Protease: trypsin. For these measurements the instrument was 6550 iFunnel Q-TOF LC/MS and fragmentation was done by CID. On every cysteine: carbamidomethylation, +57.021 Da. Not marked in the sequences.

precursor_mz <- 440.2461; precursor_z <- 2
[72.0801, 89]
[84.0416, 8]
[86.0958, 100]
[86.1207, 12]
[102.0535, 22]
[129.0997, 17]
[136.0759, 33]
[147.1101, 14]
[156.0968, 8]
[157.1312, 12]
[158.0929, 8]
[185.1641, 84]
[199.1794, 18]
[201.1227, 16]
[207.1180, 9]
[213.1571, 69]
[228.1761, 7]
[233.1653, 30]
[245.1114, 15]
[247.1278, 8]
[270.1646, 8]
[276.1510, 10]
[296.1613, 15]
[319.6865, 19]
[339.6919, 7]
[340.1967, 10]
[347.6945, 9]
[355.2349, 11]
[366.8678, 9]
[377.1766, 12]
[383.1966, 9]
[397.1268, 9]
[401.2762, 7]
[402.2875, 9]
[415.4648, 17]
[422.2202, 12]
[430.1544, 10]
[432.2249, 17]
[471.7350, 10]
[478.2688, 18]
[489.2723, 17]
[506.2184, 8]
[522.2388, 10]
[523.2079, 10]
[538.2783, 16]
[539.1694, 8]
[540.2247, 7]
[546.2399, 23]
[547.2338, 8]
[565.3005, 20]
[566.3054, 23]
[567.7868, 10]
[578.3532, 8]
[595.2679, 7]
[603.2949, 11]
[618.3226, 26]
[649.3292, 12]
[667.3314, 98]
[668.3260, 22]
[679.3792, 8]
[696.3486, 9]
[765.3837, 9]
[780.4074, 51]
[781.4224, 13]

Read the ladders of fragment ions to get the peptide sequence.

Precursor at m/z 440.2461 and 2+, hence neutral mass 878.478 Da.

Reading the y ions from the C-terminus, with water plus a proton (19.018) as the start:
y1 147.1101: +128.0923 = K
y2 276.1510: +129.0409 = E
y4 538.2783: +262.1273 = a gap, perhaps V + Y
y5 667.3314: +129.0531 = E
y6 780.4074: +113.0760 = L/I
What is left from the last y ion to MH+: 99.08 = V

Putting the steps together: VLE<gap 262.1273>EK. This is not a full sequence. L = Leu or Ile.

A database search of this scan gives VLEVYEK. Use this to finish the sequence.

VY accounts for the 262.1273 gap (calc. 262.132).
The whole peptide comes to 878.475 Da, against 878.478 measured.

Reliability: probable, 95%
Annotated peaks: 147.1101 y1; 276.1510 y2; 538.2783 y4; 667.3314 y5; 780.4074 y6; 213.1571 b2; 129.0997 y1-H2O; 185.1641 a2; 72.0801 Imm-V; 86.0958 Imm-L/I; 102.0535 Imm-E; 136.0759 Imm-Y